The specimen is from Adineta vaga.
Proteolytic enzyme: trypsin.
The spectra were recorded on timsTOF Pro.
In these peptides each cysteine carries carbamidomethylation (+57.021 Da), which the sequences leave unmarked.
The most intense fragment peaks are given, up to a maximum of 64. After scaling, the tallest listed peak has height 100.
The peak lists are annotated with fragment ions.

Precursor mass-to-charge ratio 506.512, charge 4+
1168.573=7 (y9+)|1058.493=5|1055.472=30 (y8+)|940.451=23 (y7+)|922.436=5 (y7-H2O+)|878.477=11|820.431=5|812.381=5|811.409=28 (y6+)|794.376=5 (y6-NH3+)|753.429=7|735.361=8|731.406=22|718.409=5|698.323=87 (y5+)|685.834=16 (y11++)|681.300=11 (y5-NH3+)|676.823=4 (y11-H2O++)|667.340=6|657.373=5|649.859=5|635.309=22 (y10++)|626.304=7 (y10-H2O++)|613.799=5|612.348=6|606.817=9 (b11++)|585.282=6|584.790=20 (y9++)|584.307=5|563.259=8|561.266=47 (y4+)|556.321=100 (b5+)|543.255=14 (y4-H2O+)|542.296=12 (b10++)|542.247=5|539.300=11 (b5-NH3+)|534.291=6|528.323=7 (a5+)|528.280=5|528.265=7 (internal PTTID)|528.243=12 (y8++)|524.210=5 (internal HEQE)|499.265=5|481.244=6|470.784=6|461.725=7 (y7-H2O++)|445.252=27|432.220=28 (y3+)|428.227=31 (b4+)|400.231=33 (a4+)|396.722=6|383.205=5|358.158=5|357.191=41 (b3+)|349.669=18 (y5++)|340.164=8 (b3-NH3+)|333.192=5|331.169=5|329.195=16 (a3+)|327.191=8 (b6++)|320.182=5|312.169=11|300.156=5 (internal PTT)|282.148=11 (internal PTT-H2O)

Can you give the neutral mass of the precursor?
Neutral mass = 4 × (m/z − 1.00728) = 2022.019 Da.

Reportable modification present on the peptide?
No.

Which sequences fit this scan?
RAEAKPTTIDEIHEQER, 99%

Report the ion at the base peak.
m/z 556.321 is labelled b5+, which refers to the first 5 residues (RAEAK), charge 1+.

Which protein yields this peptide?
Eukaryotic translation initiation factor 4 gamma 3 (XAT740_LOCUS8126, A0A813ZNR4, Adineta ricciae), residues 852 to 868; it is shared, with other genes numbering 2.

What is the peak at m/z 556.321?
Ion: b5+. m/z: 556.321. Corresponds to the first 5 residues (RAEAK), charge 1+.

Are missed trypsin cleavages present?
Missed cleavages: 1; C-terminal to R1.